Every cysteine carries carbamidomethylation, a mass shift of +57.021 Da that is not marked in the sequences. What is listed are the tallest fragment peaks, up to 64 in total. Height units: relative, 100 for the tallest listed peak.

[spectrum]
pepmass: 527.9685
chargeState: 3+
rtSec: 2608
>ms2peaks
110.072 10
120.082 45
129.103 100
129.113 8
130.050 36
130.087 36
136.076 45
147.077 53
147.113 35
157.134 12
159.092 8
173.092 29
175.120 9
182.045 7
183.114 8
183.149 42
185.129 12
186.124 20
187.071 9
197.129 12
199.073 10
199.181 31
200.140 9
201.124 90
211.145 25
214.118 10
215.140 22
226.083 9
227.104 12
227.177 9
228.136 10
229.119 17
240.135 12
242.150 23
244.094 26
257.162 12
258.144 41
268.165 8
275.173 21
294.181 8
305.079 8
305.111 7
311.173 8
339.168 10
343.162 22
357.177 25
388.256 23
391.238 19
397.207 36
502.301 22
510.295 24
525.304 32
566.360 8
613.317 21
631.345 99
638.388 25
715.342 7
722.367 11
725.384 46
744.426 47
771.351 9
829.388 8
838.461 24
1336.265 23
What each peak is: 129.103 y1-H2O | 130.087 y1-NH3 | 147.113 y1 | 173.092 a2 | 257.162 y2-H2O | 258.144 y2-NH3 | 268.165 PLG internal | 275.173 y2 | 311.173 b3-H2O | 339.168 IEN-H2O internal | 357.177 IEN internal | 388.256 y3 | 397.207 PLGE internal | 502.301 y4 | 510.295 PLGEL internal | 631.345 y5 | 725.384 b7 | 744.426 y6 | 838.461 b8
Matches:
1) AEKPLGELIENLQK [confident]
Bonds covered: 7 of 13 | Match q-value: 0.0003 | Observed mass: 1580.884 Da

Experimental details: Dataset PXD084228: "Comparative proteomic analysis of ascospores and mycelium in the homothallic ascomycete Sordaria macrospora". Source organism: Sordaria macrospora. Sample conditions: genotype: wild type; medium: SWG medium. For digestion, trypsin was used. Acquisition: HCD on Q Exactive HF.